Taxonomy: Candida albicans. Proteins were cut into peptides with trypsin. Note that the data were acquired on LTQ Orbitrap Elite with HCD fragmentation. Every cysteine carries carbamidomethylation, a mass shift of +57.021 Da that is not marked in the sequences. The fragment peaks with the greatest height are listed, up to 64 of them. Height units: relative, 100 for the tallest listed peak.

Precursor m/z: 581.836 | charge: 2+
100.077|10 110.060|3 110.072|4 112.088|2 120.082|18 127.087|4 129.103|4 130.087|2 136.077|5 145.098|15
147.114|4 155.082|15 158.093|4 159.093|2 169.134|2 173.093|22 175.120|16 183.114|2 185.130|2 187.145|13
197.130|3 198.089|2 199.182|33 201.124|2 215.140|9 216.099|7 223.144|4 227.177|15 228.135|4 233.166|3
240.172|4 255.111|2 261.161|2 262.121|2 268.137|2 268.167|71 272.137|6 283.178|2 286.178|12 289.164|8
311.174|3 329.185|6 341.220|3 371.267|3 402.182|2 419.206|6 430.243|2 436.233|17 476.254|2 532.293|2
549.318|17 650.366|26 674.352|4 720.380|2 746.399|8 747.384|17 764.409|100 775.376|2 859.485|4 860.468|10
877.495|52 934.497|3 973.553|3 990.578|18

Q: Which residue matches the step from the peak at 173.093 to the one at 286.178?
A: Gap: 113.085 | Match: leucine or isoleucine (L/I) | Residue mass: 113.084

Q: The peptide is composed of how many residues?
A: 10 residues long.

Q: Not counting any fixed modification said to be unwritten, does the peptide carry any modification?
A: None.

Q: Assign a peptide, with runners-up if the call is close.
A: ATLINTLFNR
Posterior probability: 99%

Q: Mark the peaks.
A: immonium R-NH3 112.088 | immonium F 120.082 | a2+ 145.098 | b2-H2O+ 155.082 | y1-NH3+ 158.093 | b2+ 173.093 | y1+ 175.120 | internal TL-CO 187.145 | internal TL-H2O 197.130 | internal NT-H2O 198.089 | internal LI-CO 199.182 | internal TL 215.140 | internal NT 216.099 | internal LI 227.177 | internal IN 228.135 | internal LF-CO 233.166 | internal LF 261.161 | internal FN 262.121 | b3-H2O+ 268.167 | y2-NH3+ 272.137 | b3+ 286.178 | y2+ 289.164 | internal INT-H2O 311.174 | internal INT 329.185 | internal LIN 341.220 | y3-NH3+ 419.206 | y7-H2O++ 430.243 | y3+ 436.233 | internal NTLF 476.254 | y4-NH3+ 532.293 | y4+ 549.318 | y5+ 650.366 | y6-H2O+ 746.399 | y6-NH3+ 747.384 | y6+ 764.409 | y7-H2O+ 859.485 | y7-NH3+ 860.468 | y7+ 877.495 | y8-NH3+ 973.553 | y8+ 990.578

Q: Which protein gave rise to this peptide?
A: Cell division control protein 3 (CDC3, P39826), residues 49 to 58 (not unique: other genes encoding it, 1).

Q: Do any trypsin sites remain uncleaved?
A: No missed sites.

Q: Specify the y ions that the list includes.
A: y1, y2, y3, y4, y5, y6, y7 and y8.

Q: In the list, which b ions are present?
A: b2 and b3.